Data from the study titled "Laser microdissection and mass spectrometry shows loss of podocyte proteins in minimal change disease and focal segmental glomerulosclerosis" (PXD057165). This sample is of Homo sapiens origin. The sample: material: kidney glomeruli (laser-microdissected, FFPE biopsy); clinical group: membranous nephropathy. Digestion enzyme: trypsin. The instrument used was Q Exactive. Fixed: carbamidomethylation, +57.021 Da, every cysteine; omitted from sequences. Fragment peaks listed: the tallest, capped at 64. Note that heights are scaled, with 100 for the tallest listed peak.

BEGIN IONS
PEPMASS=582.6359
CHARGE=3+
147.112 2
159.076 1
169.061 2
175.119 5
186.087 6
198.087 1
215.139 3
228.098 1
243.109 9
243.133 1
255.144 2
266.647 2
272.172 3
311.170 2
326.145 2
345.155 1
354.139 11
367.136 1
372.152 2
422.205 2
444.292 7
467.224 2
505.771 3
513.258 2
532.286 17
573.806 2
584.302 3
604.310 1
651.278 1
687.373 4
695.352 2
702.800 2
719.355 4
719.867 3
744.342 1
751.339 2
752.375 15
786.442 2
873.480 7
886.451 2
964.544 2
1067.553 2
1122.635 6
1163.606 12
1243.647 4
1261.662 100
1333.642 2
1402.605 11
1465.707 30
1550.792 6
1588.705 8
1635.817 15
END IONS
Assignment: EGGQLPPGHSVQDGVLR 0.99
Molecular formula: C74H120N24O25
Precursor error: +0.1 ppm
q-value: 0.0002
Taxon: Homo sapiens
Order taken from the database: E1-Q4, Q12-D13, G14-L16
Assigned peaks: 175.12 y1+, 444.29 y4+, 687.37 y6+, 786.44 y7+, 873.48 y8+, 505.77 y9++, 1067.55 y10+, 1261.66 y12+, 372.15 b4+, 573.81 y11-H2O++, 1243.65 y12-H2O+, 169.06 b2-H2O+, 354.14 b4-H2O+, 467.22 b5-H2O+, 159.08 a2+, 186.09 int GQ, 243.11 int GGQ